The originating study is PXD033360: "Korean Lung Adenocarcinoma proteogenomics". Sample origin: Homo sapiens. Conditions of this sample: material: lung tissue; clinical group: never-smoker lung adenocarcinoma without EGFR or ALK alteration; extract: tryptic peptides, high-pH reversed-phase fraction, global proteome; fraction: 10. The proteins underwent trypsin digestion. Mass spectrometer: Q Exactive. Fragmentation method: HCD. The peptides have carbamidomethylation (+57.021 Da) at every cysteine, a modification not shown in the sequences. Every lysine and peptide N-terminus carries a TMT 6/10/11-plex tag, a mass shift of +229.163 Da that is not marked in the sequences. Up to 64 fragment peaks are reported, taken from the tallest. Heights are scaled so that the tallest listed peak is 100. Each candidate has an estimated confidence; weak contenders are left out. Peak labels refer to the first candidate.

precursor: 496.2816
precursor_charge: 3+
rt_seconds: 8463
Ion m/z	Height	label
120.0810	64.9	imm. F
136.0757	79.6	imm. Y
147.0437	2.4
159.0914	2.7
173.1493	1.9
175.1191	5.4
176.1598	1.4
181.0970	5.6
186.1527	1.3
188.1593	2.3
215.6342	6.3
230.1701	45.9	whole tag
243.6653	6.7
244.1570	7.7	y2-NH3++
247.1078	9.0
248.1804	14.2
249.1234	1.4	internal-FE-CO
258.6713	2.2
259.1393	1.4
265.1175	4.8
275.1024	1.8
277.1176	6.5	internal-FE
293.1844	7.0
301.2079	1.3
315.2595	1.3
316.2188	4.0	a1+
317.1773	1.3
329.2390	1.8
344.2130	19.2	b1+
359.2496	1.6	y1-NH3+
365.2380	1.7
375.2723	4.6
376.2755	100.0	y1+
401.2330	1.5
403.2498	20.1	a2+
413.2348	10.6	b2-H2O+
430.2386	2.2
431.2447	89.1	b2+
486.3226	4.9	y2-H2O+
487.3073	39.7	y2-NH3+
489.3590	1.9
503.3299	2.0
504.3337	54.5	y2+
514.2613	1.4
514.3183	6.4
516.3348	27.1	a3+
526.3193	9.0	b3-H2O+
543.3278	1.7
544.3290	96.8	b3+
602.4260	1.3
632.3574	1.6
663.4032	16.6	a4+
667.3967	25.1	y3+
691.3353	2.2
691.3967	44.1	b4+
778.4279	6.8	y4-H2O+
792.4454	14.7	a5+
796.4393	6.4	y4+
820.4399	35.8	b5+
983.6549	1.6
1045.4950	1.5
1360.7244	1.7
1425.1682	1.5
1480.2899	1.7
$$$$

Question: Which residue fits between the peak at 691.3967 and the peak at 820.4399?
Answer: The gap comes to 129.0432. The residue that fits is glutamate (E), residue mass 129.0426.

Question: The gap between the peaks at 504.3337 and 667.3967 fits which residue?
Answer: The spacing comes out at 163.0630. That corresponds to tyrosine (Y), residue mass 163.0633.

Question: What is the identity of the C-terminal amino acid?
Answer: Lysine, written K.

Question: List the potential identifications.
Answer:
1. NSLFEYQK 0.99

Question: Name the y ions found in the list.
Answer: y1, y2, y3 and y4.